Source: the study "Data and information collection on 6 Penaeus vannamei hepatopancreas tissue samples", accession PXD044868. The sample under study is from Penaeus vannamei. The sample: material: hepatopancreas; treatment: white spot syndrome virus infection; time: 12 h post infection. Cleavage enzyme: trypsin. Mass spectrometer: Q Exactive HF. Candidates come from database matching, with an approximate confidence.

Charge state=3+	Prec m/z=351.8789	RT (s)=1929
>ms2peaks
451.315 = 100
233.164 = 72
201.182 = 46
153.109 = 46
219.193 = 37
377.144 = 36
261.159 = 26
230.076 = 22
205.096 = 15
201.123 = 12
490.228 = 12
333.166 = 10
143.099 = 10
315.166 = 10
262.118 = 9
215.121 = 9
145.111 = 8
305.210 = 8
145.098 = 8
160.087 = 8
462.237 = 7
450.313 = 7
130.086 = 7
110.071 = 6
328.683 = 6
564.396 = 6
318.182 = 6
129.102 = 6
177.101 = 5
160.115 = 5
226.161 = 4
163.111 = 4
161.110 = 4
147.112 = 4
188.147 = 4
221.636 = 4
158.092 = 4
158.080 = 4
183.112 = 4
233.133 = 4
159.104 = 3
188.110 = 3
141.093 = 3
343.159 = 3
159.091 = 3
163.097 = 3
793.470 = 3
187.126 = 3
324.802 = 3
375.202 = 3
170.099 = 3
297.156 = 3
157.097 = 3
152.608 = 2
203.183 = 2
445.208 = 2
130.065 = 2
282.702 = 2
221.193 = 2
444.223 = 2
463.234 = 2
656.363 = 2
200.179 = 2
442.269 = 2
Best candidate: IFGGDIK[iTRAQ8plex] (highly likely, 90%)
Modified residues: an iTRAQ 8-plex tag on K7 | Chemical formula: C42[13C]7H80N11[15N]O13 | Theoretical neutral mass: 1052.6173 Da | Error: -2.3 ppm | Explained intensity: 48% | Backbone bonds with an ion: 5 of 6 | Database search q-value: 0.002
Ion assignments: 451.315 (y1), 233.164 (a2), 377.144 (FGGD internal), 261.159 (b2), 230.076 (GGD internal), 490.228 (b5), 262.118 (FGG internal), 305.210 (tag ion), 462.237 (a5), 564.396 (y2), 318.182 (b3), 226.161 (y1++), 343.159 (GGDI internal), 793.470 (y5), 375.202 (b4), 282.702 (y2++)